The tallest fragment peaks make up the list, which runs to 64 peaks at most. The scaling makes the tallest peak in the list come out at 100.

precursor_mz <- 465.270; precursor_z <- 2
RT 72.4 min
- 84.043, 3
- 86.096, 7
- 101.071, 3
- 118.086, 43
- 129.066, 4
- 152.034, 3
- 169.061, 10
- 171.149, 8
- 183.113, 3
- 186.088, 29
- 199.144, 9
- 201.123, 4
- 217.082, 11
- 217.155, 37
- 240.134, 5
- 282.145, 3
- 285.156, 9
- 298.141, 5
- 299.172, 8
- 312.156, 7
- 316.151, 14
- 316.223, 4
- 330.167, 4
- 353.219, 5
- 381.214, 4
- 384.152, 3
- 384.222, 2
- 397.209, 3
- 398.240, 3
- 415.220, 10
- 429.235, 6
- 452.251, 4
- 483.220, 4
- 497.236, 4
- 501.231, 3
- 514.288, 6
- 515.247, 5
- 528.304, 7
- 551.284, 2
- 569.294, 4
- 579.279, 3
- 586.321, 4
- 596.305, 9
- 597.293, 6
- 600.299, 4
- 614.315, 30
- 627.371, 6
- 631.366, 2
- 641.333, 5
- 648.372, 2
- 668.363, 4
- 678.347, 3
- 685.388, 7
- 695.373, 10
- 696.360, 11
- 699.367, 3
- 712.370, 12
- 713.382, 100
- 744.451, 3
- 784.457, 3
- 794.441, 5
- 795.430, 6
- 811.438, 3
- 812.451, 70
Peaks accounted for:
- E-H2O immonium, 84.04
- L/I immonium, 86.10
- Q immonium, 101.07
- y1, 118.09
- b2-NH3, 169.06
- internal-IS-H2O, 183.11
- b2, 186.09
- y2-H2O, 199.14
- internal-IS, 201.12
- internal-SE, 217.08
- y2, 217.16
- b3-NH3, 282.15
- internal-SEV-H2O, 298.14
- b3, 299.17
- internal-ISE-H2O, 312.16
- internal-SEV, 316.15
- y3, 316.22
- internal-ISE, 330.17
- internal-SEVV, 415.22
- internal-ISEV, 429.24
- b5-H2O, 497.24
- b5, 515.25
- a6, 586.32
- b6-H2O, 596.31
- b6-NH3, 597.29
- b6, 614.32
- y6, 631.37
- a7, 685.39
- b7-H2O, 695.37
- b7-NH3, 696.36
- b7, 713.38
- y7, 744.45
- a8, 784.46
- b8-H2O, 794.44
- b8-NH3, 795.43
- b8, 812.45
Possible peptides: {"GQISEVVVV": "near certain"}
Modifications: none; Formula: C41H72N10O14; Calculated mass: 928.5229 Da; Matched intensity: 80%; Bond coverage: 6 of 8; Source protein: Cold-inducible RNA-binding protein (CIRBP, Q14011); Position in protein: 30-38; Neutral mass: 928.525 Da; Order not shown by the fragments: G1-Q2, S4-E5

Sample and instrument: Origin (species): Homo sapiens. Sample conditions: run type: fraction series; strain: SK-N-MC expressing HLA-A*02:01; material: cells; health: Ewing sarcoma; treatment: untreated; extract: HLA class I peptides (bb7.2 immunoprecipitation); fraction: 1. There was no protease digestion in this experiment. Mass spectrometer used: Orbitrap Fusion.